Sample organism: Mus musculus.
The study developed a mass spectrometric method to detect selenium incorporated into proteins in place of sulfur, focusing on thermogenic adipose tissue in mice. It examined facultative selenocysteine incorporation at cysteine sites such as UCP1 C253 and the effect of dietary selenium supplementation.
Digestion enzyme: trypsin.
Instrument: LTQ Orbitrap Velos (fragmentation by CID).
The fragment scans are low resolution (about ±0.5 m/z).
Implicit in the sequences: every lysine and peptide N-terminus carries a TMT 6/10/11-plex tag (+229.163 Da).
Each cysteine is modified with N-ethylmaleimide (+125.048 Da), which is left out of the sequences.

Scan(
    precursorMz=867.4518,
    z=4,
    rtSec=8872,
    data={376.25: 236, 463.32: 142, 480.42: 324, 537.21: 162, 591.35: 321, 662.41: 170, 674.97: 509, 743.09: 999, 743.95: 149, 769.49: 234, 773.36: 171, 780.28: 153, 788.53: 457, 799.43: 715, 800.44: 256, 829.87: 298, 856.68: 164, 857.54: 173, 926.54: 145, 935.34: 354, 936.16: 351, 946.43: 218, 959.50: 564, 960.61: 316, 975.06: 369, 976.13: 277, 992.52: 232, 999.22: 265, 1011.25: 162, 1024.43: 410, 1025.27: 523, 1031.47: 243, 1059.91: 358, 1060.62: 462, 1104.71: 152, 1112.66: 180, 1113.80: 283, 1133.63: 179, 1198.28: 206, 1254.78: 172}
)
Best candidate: DNNPVVMLENELMYGVAFELPAEAQSK
Estimated confidence: secure, 99%
Modifications: only the fixed ones; Chemical formula: C148[13C]8H246N34[15N]2O48S2; Error: +6.2 ppm; Intensity explained: 56%; Backbone bonds with an ion: 16 of 26; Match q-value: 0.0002; From protein: Pyruvate dehydrogenase E1 component subunit beta, mitochondrial (Pdhb, Q9D051); Location: 193-219; Neutral mass: 3465.778 Da
Peak labels: [(376.25, "y1"), (463.32, "y2"), (480.42, "y7^2+"), (591.35, "y3"), (662.41, "y4"), (674.97, "y10^2+"), (769.49, "b5"), (773.36, "y5-H2O"), (788.53, "y13^2+"), (926.54, "y15-H2O^2+"), (935.34, "y15^2+"), (946.43, "b14^2+"), (959.50, "y7"), (960.61, "y7 13C"), (975.06, "b15^2+"), (992.52, "y16^2+"), (1024.43, "b16^2+"), (1059.91, "b17^2+"), (1104.71, "y18-H2O^2+"), (1112.66, "b8"), (1113.80, "y18^2+"), (1133.63, "b18^2+"), (1198.28, "b19^2+"), (1254.78, "b20^2+")]